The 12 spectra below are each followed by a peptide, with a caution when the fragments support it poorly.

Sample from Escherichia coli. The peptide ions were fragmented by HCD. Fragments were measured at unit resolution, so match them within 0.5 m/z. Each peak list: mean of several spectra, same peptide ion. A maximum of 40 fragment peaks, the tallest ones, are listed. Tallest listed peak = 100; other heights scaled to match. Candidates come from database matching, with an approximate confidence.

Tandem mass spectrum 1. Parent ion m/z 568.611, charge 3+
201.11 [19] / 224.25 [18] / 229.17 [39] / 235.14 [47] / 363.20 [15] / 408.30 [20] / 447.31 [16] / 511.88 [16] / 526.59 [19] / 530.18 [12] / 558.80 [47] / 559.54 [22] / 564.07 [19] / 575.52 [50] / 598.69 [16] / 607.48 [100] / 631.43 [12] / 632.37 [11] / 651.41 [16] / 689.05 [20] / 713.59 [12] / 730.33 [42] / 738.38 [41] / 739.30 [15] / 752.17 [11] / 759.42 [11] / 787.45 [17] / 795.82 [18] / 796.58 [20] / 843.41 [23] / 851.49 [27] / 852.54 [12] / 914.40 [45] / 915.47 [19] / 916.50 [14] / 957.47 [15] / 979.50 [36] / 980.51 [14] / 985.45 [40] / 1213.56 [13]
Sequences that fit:
* LDVYPHQLSGGM[+15.9949]SQR, high, 98%
Identified fragments:
m/z 651.41: y6
m/z 851.49: y8
m/z 979.50: y9
m/z 558.80: y10 2+
m/z 1213.56: y11
m/z 607.48: y11 2+
m/z 689.05: y12 2+
m/z 795.82: y14 2+
m/z 229.17: b2
m/z 363.20: b6 2+
m/z 575.52: b11-H2O 2+
m/z 201.11: a2
m/z 738.38: y7 or y13 2+
m/z 852.54: y8 isotope
m/z 980.51: y9 isotope

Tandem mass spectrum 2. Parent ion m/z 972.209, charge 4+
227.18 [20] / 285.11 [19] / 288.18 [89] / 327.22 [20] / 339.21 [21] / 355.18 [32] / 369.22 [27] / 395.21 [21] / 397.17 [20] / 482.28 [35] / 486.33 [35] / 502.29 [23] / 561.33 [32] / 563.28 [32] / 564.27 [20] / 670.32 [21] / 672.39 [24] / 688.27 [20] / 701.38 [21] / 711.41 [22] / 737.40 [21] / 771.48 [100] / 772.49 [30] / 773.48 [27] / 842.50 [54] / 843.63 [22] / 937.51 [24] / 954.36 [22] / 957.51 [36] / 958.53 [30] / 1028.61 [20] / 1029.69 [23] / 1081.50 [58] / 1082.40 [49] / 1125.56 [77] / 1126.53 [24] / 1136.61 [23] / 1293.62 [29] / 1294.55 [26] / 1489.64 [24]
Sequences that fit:
* GEPSEGMLC[+57.0215]SFSELGISDDHSGIIELPADAPIGTDIR, fairly high, 90%
Identified fragments:
m/z 288.18: y2
m/z 561.33: y5
m/z 771.48: y7
m/z 842.50: y8
m/z 957.51: y9
m/z 1028.61: y10
m/z 1125.56: y11
m/z 563.28: y11 2+
m/z 688.27: b7
m/z 486.33: y4-H2O
m/z 1293.62: y25-H2O 2+
m/z 482.28: b5-H2O
m/z 670.32: b7-H2O
m/z 772.49: y7 isotope
m/z 843.63: y8 isotope
m/z 1126.53: y11 isotope

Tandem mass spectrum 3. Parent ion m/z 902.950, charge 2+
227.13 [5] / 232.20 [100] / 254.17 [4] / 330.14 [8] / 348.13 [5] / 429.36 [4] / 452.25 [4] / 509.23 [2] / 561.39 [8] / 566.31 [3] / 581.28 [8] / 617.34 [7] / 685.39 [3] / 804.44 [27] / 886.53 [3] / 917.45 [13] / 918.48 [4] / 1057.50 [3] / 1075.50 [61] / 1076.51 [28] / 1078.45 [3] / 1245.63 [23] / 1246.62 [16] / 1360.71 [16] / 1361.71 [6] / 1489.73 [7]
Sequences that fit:
* ITTEDGITGLGDATLN[+0.9840]GR, high, 99%
Identified fragments:
m/z 232.20: y2
m/z 561.39: y5
m/z 804.44: y8
m/z 917.45: y9
m/z 1075.50: y11
m/z 1245.63: y13
m/z 1360.71: y14
m/z 1489.73: y15
m/z 617.34: b6
m/z 330.14: y3-NH3
m/z 1057.50: y11-H2O
m/z 918.48: y9 isotope
m/z 1076.51: y11 isotope
m/z 1246.62: y13 isotope
m/z 1361.71: y14 isotope

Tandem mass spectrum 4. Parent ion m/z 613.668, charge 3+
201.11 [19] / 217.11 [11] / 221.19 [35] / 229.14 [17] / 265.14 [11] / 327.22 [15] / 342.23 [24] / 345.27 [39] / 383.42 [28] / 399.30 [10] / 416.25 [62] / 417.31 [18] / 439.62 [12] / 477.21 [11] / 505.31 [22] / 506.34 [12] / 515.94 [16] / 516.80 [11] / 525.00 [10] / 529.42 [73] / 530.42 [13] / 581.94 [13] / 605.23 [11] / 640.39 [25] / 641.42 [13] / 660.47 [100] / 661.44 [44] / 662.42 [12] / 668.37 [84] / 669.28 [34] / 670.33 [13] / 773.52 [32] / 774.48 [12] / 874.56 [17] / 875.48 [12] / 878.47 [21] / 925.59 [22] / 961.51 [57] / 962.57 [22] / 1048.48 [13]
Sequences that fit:
* PMIYYPLSTLMLAGIR, high, 99%
Identified fragments:
m/z 345.27: y3
m/z 416.25: y4
m/z 529.42: y5
m/z 265.14: y5 2+
m/z 660.47: y6
m/z 773.52: y7
m/z 874.56: y8
m/z 961.51: y9
m/z 229.14: b2
m/z 342.23: b3
m/z 505.31: b4
m/z 668.37: b5
m/z 383.42: b6 2+
m/z 878.47: b7
m/z 327.22: y3-H2O
m/z 399.30: y4-NH3
m/z 525.00: b9-H2O 2+
m/z 201.11: a2
m/z 640.39: a5
m/z 417.31: y4 isotope
m/z 530.42: y5 isotope
m/z 661.44: y6 isotope
m/z 669.28: b5 isotope
m/z 774.48: y7 isotope
m/z 875.48: y8 isotope
m/z 962.57: y9 isotope

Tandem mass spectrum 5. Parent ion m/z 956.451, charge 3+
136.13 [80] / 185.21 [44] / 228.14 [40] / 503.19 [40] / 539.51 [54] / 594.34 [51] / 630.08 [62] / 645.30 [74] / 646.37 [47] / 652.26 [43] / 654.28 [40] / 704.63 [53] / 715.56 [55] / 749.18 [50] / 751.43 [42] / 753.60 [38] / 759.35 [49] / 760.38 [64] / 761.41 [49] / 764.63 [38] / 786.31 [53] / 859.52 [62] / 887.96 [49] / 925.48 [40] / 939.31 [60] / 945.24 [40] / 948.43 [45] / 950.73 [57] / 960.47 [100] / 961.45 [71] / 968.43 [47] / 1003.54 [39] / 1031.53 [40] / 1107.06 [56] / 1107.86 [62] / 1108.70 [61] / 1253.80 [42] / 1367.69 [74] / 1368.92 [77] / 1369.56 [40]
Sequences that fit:
* N[+0.9840]DYQTYAELSVTNPYFTVDGVSLGGR, medium, 70%
* NDYQTYAELSVTN[+0.9840]PYFTVDGVSLGGR, very low, 20%
Identified fragments for the leading candidate:
m/z 645.30: y7
m/z 760.38: y8
m/z 859.52: y9
m/z 960.47: y10
m/z 1367.69: y13
m/z 786.31: b6
m/z 1369.56: b12-NH3
m/z 950.73: prec-H2O 3+
m/z 136.13: imm Y
m/z 961.45: y10 isotope

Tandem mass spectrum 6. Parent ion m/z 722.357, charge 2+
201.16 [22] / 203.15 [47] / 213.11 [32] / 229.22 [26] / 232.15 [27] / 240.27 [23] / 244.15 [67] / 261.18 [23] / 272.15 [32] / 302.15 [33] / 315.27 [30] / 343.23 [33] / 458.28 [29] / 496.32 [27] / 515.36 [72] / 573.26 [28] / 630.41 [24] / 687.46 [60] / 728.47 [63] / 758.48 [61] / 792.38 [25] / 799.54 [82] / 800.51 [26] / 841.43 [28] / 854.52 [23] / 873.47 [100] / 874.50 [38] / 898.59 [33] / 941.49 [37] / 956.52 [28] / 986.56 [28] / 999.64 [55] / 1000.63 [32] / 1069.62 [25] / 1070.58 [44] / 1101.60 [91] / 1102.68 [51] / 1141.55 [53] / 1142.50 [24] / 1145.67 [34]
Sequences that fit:
* DAGVDIDAGN[+0.9840]ALVGR, high, 99%
Identified fragments:
m/z 232.15: y2
m/z 515.36: y5
m/z 630.41: y6
m/z 687.46: y7
m/z 758.48: y8
m/z 873.47: y9
m/z 986.56: y10
m/z 1101.60: y11
m/z 244.15: b3
m/z 343.23: b4
m/z 458.28: b5
m/z 315.27: a4
m/z 874.50: y9 isotope
m/z 1102.68: y11 isotope

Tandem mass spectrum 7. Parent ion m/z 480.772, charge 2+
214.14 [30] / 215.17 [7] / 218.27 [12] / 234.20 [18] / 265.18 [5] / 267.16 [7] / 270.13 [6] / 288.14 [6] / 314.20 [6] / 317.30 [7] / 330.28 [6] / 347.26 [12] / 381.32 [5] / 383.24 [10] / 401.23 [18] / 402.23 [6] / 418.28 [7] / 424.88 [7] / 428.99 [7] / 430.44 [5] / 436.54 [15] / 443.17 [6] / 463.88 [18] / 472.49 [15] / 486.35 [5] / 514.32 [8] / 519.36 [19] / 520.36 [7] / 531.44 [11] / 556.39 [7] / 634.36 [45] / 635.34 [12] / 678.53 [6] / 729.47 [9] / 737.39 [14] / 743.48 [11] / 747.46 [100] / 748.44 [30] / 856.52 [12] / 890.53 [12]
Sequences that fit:
* NVIDTALSK, high, 99%
Identified fragments:
m/z 234.20: y2
m/z 347.26: y3
m/z 418.28: y4
m/z 519.36: y5
m/z 634.36: y6
m/z 747.46: y7
m/z 214.14: b2
m/z 330.28: y3-NH3
m/z 401.23: y4-NH3
m/z 729.47: y7-H2O
m/z 402.23: y4-NH3 isotope
m/z 520.36: y5 isotope
m/z 635.34: y6 isotope
m/z 748.44: y7 isotope

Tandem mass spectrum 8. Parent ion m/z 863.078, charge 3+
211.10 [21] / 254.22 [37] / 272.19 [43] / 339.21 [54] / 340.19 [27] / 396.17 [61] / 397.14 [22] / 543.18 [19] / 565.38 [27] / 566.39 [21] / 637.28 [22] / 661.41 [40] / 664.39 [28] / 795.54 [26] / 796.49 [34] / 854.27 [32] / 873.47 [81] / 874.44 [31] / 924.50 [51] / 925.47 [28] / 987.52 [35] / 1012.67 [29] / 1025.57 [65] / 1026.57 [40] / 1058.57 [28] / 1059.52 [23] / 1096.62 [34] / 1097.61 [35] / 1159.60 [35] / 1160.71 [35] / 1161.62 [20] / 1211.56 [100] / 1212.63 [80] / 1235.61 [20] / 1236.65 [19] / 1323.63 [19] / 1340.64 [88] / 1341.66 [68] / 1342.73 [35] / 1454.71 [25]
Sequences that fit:
* Q[-17.0265]VQGFEINGNTGSLTANPDC[+57.0215]VINR, fairly high, 90%
Identified fragments:
m/z 661.41: y5
m/z 873.47: y7
m/z 987.52: y8
m/z 1058.57: y9
m/z 1159.60: y10
m/z 1096.62: y20 2+
m/z 211.10: b2
m/z 339.21: b3
m/z 396.17: b4
m/z 543.18: b5
m/z 272.19: y2-NH3 or b5 2+
m/z 397.14: b4 isotope
m/z 874.44: y7 isotope
m/z 1059.52: y9 isotope

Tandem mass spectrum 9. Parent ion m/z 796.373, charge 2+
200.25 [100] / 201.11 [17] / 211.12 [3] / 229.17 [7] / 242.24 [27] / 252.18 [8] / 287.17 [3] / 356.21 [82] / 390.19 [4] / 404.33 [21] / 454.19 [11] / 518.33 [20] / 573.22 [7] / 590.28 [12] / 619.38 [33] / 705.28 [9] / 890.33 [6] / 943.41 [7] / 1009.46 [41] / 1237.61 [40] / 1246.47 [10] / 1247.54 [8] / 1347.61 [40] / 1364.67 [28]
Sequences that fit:
* NIQLNDC[+57.0215]DTNVASK, fairly high, 90%
Identified fragments:
m/z 404.33: y4
m/z 518.33: y5
m/z 619.38: y6
m/z 1009.46: y9
m/z 1364.67: y12
m/z 356.21: b3
m/z 287.17: y3-H2O
m/z 1347.61: y12-NH3
m/z 211.12: b2-NH3
m/z 200.25: a2

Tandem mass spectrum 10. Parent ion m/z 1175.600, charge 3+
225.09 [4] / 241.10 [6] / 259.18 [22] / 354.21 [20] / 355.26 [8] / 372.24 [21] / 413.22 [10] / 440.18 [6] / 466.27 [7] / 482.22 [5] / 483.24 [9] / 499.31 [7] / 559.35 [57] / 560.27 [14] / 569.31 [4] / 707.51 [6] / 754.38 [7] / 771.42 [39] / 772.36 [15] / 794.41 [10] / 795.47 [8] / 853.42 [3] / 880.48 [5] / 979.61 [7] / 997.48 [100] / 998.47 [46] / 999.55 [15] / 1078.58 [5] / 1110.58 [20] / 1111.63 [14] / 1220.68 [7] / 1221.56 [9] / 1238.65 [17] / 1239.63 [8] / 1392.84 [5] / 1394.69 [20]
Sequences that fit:
* EELLQQALVAQLAHSEQLEGVQLPEPDEPSAR, fairly high, 90%
Identified fragments:
m/z 559.35: y5
m/z 771.42: y7
m/z 997.48: y9
m/z 499.31: y9 2+
m/z 1110.58: y10
m/z 1238.65: y11
m/z 1394.69: y13
m/z 1392.84: y26 2+
m/z 259.18: b2
m/z 372.24: b3
m/z 413.22: y4-NH3
m/z 754.38: y7-NH3
m/z 979.61: y9-H2O
m/z 1220.68: y11-H2O
m/z 1221.56: y11-NH3
m/z 241.10: b2-H2O
m/z 354.21: b3-H2O
m/z 794.41: b7-H2O
m/z 1078.58: b10-NH3
m/z 560.27: y5 isotope
m/z 772.36: y7 isotope
m/z 998.47: y9 isotope
m/z 1111.63: y10 isotope
m/z 1239.63: y11 isotope

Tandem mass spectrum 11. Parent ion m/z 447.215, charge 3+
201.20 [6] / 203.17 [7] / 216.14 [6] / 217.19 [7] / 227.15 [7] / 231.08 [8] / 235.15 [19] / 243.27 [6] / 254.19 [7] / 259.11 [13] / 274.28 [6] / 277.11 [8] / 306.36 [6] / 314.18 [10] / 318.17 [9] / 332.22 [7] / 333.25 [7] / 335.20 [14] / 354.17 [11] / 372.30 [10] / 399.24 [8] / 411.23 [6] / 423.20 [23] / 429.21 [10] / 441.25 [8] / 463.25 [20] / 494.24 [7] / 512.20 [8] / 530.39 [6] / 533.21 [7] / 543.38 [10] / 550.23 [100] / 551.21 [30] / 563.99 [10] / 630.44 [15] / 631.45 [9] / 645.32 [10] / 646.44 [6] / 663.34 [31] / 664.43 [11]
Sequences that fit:
* EELSAFLSQC[+57.0215]R, high, 99%
Identified fragments:
m/z 335.20: y2
m/z 463.25: y3
m/z 550.23: y4
m/z 663.34: y5
m/z 332.22: y5 2+
m/z 259.11: b2
m/z 372.30: b3
m/z 530.39: b5
m/z 318.17: y2-NH3
m/z 533.21: y4-NH3
m/z 645.32: y5-H2O
m/z 354.17: b3-H2O
m/z 494.24: b9-H2O 2+
m/z 231.08: a2
m/z 551.21: y4 isotope
m/z 664.43: y5 isotope

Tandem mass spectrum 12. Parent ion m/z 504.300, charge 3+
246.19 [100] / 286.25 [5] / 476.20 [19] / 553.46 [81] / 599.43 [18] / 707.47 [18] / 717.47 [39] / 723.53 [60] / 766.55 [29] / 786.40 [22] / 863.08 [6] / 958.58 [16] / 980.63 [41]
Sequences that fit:
* RAVILVAAWLGDAR, fairly high, 90%
Identified fragments:
m/z 246.19: y2
m/z 717.47: y6
m/z 958.58: y9
m/z 553.46: b5
m/z 723.53: b7
m/z 980.63: b9
m/z 766.55: a8